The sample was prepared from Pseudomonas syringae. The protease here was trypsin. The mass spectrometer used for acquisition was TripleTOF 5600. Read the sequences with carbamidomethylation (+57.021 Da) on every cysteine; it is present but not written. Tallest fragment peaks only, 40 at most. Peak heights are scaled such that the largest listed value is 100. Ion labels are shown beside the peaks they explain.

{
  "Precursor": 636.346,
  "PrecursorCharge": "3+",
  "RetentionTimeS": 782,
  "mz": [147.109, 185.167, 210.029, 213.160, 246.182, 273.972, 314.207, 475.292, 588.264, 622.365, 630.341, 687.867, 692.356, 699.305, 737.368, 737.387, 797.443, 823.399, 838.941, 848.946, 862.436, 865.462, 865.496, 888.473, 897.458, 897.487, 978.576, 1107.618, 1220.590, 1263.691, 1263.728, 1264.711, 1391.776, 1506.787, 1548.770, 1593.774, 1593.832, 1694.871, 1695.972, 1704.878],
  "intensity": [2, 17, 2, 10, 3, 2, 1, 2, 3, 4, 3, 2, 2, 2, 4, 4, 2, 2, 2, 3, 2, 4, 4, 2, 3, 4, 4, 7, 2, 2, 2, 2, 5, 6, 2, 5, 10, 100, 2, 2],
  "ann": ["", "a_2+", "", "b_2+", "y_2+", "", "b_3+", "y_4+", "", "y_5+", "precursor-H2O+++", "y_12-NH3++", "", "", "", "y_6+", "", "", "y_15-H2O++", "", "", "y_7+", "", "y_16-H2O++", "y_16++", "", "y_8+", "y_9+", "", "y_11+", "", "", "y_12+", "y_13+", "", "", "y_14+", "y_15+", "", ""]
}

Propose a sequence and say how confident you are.
IVTSDQGVELKDFTQVK
ID confidence: 0.99

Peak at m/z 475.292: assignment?
For m/z 475.292, the assignment is y_4+: the last 4 residues (TQVK), charge 1+.